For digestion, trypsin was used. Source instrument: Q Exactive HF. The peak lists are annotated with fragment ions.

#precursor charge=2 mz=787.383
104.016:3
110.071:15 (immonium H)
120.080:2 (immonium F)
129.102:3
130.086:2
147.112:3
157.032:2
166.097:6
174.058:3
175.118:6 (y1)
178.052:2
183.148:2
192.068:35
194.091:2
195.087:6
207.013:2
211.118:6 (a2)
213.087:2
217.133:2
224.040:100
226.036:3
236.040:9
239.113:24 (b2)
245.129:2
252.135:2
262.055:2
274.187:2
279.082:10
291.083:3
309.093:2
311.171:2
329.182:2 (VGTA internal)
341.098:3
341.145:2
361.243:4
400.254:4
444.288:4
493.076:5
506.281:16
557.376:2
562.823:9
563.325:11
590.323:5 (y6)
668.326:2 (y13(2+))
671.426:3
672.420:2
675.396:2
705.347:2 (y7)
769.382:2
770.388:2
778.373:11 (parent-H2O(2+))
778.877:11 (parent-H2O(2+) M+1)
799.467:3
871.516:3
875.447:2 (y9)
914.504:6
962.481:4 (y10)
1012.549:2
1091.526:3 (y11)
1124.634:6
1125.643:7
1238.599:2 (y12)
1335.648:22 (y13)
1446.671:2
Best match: HTPFESGIDSVGTAR
Match confidence: 99%
Other contenders: none in contention
Calculated mass: 1572.7532 Da
Intensity explained: 28%
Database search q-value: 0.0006